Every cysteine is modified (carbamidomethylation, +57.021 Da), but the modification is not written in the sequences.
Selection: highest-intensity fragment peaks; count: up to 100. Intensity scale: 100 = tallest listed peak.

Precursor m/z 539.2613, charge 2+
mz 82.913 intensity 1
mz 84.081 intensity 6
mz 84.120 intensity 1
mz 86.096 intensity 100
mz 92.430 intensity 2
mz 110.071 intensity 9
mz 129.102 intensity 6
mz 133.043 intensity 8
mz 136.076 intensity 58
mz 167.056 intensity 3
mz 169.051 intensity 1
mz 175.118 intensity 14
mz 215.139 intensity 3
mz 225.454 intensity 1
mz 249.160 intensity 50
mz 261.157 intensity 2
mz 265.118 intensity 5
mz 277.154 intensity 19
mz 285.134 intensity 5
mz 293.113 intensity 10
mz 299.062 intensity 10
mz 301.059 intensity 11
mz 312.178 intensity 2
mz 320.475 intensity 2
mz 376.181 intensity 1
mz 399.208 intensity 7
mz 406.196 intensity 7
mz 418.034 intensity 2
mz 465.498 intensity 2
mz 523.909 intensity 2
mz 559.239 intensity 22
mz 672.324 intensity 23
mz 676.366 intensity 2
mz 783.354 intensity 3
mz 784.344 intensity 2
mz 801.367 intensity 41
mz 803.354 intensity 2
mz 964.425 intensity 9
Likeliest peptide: IYEICSHR (confidence 0.99)
Mods: only the fixed ones
Explained intensity: 86%
Protein match: Valine--tRNA ligase (valS, P56000)
Residues: 19-26
Identified fragments:
175.12 → y1 +R
312.18 → y2 +H
399.21 → y3 +S
559.24 → y4 +C
672.32 → y5 +I
801.37 → y6 +E
964.43 → y7 +Y
277.15 → b2 +IY
406.20 → b3 +E
783.35 → y6-H2O
784.34 → y6-NH3
249.16 → a2
265.12 → int. YE-CO
293.11 → int. YE
86.10 → immonium L/I
110.07 → immonium H
133.04 → immonium C(cam)
136.08 → immonium Y

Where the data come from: Proteins were subjected to digestion with trypsin.